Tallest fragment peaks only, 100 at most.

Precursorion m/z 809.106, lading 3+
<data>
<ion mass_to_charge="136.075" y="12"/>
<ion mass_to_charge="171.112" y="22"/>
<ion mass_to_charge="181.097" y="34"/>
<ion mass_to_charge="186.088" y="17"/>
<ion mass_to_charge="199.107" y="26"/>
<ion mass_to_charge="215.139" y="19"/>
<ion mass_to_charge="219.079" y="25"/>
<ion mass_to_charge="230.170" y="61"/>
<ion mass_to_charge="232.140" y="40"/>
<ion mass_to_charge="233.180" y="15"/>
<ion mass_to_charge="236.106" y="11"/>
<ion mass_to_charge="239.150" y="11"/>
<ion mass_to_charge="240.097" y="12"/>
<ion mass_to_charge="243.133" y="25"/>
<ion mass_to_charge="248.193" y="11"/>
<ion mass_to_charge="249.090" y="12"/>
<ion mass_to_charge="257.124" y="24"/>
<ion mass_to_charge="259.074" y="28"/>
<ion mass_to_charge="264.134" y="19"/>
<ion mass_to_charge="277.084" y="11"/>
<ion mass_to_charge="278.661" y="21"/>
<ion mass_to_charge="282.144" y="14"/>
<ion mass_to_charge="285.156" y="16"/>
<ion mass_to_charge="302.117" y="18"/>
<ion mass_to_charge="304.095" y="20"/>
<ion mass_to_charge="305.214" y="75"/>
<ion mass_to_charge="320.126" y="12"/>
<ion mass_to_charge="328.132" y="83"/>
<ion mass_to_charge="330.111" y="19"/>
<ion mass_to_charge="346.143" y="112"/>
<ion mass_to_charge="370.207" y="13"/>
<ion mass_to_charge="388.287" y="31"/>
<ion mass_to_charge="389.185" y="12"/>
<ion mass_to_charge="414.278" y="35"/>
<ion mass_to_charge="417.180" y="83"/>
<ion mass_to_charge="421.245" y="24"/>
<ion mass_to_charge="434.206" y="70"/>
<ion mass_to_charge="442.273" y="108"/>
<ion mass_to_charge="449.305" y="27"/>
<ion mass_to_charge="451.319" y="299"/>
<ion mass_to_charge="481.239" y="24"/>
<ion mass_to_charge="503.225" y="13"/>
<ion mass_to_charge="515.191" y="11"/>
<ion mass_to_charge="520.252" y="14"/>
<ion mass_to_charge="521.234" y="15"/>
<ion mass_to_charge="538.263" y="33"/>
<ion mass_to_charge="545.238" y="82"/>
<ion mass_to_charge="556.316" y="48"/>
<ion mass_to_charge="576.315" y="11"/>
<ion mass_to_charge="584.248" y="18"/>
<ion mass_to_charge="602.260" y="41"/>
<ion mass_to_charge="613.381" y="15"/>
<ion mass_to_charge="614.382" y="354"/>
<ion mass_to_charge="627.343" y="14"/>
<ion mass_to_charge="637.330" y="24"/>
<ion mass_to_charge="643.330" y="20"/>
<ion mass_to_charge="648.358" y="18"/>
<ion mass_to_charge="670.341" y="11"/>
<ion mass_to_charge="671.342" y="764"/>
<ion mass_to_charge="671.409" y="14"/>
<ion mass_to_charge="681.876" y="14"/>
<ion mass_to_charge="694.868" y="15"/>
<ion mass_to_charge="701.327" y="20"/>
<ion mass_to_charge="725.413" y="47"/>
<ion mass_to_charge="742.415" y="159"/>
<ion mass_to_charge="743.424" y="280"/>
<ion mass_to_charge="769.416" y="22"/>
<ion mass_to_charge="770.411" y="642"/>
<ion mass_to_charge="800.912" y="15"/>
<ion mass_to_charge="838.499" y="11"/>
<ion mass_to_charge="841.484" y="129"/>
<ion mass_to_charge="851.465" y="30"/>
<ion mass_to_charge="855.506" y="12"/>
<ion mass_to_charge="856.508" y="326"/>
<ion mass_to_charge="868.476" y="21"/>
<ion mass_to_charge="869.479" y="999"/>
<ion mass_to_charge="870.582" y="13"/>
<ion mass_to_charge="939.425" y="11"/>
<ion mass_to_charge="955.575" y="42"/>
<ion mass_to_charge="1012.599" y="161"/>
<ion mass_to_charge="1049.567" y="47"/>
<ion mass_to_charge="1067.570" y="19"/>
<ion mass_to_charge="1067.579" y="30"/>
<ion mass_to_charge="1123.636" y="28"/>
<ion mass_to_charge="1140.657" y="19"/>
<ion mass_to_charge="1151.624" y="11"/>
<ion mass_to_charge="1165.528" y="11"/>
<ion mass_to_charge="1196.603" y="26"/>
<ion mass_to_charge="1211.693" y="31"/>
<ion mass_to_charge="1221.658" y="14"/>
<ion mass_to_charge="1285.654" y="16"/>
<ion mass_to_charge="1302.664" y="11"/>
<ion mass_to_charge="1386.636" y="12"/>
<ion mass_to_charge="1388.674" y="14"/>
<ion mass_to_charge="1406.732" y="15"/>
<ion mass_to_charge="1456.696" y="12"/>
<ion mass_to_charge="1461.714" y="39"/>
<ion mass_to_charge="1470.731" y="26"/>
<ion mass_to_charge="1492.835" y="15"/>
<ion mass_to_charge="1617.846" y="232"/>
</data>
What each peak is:
451.32,y1
614.38,y2
743.42,y3
856.51,y4
955.58,y5
1012.60,y6
1140.66,y7
1211.69,y8
442.27,b1
556.32,b2
278.66,b2++
671.34,b3
770.41,b4
869.48,b5
1067.58,b7
1285.65,b9
643.33,b9++
1470.73,b11
725.41,y3-H2O
838.50,y4-H2O
1123.64,y7-NH3
1492.84,y11-CH4SO
851.47,b5-H2O
1049.57,b7-H2O
1196.60,b8-H2O
1221.66,b9-CH4SO
1406.73,b11-CH4SO
414.28,a1
742.42,a4
841.48,a5
171.11,internal-PT-CO
181.10,internal-PT-H2O
186.09,internal-QG
199.11,internal-PT
215.14,internal-LE-CO
219.08,internal-M(+15.99)A
243.13,internal-LE
249.09,internal-TM(+15.99)
257.12,internal-AQG
285.16,internal-QGV
302.12,internal-TM(+15.99)A-H2O
320.13,internal-TM(+15.99)A
328.13,internal-PTM(+15.99)-H2O
346.14,internal-PTM(+15.99)
417.18,internal-PTM(+15.99)A
545.24,internal-PTM(+15.99)AQ
602.26,internal-PTM(+15.99)AQG
136.08,imm. Y
305.21,whole tag
Top hit: (+304.21)-HNDVVPTM(+15.99)AQGVLEYK(+304.21) (50%); else (+304.21)-HNDVVPTM(+15.99)AQGVIEYK(+304.21) (50%)

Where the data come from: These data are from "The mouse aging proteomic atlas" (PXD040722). In terms of species, the sample is from Mus musculus. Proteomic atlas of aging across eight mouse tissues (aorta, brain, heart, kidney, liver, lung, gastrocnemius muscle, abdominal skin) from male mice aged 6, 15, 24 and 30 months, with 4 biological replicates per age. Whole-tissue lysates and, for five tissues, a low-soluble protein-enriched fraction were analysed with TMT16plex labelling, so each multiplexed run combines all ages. Conditions of this sample: strain: C57BL/6J; genotype: wild type; mixed in run: ages 6, 15, 24 and 30 months. Enzyme used for proteolysis: trypsin. Instrument | Orbitrap Fusion Lumos.